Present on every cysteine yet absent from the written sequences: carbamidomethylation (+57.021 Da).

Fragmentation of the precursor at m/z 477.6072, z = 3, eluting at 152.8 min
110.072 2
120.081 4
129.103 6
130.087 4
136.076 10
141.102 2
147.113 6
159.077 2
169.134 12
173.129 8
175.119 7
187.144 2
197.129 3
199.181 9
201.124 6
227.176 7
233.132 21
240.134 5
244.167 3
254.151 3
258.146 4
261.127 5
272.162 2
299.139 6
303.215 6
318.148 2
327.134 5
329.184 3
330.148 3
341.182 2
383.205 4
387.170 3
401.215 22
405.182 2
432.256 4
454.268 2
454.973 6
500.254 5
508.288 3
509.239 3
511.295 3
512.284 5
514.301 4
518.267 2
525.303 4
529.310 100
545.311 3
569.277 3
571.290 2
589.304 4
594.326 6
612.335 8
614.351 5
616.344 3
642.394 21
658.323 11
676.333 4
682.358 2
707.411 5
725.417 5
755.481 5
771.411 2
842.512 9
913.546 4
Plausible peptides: {"M[+15.9949]LGSLASIIPERK": "99%"}
Chemical formula: C62H111N17O19S; Calculated mass: 1429.7963 Da; Bond coverage: 11 of 12; Organism: Homo sapiens; Stretches of unproven order: M1-L2
Annotation:
529.310 y4
233.132 a2
642.394 y5
658.323 b7-H2O
199.181 internal II-CO
842.512 y7
173.129 internal SL-CO
612.335 b7-CH4SO
227.176 internal II
129.103 y1-H2O
201.124 internal SL
303.215 y2
147.113 y1
240.134 internal LGS-H2O
261.127 b2
755.481 y6
500.254 b5-H2O
725.417 b8-CH4SO
512.284 y4-NH3
913.546 y8
525.303 b6-CH4SO
676.333 b7
383.205 internal PER
432.256 y3
258.146 internal LGS
589.304 b6
130.087 y1-NH3
387.170 b4-H2O
254.151 b3-CH4SO
511.295 y4-H2O
197.129 b2-CH4SO
329.184 internal GSLA
518.267 b5
272.162 internal SLA
454.268 b5-CH4SO
318.148 b3
771.411 b8-H2O
405.182 b4
571.290 b6-H2O
341.182 b4-CH4SO
159.077 internal AS

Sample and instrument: Derived from Homo sapiens. Conditions of this sample: strain: HEK293T; material: cells; method: Q Exactive, data-dependent MS/MS. enzyme=trypsin. Fragmentation technique: HCD.